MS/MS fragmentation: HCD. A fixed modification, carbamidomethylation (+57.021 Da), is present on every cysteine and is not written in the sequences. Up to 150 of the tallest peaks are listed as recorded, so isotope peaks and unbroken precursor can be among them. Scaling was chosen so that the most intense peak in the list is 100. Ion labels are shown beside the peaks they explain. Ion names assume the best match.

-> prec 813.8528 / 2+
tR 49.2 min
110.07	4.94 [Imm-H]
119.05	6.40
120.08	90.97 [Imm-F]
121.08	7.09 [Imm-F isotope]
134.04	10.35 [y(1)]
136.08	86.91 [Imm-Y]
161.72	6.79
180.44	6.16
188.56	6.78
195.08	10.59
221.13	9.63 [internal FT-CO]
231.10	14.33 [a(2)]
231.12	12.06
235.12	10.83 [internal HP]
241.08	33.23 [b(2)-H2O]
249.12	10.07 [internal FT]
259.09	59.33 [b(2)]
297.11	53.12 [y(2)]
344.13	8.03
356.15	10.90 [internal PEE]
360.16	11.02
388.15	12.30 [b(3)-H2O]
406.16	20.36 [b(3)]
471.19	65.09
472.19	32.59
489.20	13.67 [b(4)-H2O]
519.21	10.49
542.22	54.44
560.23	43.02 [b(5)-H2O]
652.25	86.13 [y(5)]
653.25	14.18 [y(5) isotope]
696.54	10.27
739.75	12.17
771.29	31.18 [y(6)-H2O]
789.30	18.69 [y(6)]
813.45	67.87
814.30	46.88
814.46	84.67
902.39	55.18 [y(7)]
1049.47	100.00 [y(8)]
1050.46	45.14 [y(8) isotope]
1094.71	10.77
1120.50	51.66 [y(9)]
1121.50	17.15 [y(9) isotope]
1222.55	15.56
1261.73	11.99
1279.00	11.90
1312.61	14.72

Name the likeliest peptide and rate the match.
EEFTAFLHPEEYD (secure)

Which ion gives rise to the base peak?
m/z 1049.47 is assigned as y(8), that is, the last 8 residues (FLHPEEYD), charge 1+.

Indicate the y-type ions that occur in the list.
y1, y2, y5, y6, y7, y8 and y9.

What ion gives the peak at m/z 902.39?
The peak at m/z 902.39 belongs to y(7), i.e. the last 7 residues (LHPEEYD), charge 1+.

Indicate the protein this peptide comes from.
Calumenin (CALU, O43852), residues 174 to 186.